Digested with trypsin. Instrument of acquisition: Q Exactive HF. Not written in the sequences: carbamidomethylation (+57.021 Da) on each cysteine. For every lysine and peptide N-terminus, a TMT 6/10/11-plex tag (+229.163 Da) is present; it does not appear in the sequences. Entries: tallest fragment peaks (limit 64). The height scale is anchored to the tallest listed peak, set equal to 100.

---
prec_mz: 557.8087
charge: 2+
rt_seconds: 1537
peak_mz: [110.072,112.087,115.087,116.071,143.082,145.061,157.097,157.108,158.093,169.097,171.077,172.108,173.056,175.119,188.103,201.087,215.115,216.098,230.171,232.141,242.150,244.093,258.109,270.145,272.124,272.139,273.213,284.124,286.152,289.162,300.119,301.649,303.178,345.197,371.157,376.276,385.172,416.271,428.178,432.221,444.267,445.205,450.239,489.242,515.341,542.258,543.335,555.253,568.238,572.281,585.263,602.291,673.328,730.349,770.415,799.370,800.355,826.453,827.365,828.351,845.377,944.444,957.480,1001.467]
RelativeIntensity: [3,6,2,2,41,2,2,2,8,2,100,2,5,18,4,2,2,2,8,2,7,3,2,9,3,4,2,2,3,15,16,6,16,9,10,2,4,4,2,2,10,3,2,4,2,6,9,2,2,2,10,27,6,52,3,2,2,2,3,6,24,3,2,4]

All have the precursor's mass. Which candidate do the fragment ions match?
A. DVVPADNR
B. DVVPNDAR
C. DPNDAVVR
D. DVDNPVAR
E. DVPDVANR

Answer: A, DVVPADNR.

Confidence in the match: 95%
Peak annotations:
imm R-NH3: 112.087
y1-H2O: 157.108
y1-NH3: 158.093
y1: 175.119
cleaved tag: 230.171
y2-NH3: 272.139
y2: 289.162
b1: 345.197
a2: 416.271
b2: 444.267
a3: 515.341
b3: 543.335
y5-NH3: 555.253
y5: 572.281
y7: 770.415
b6: 826.453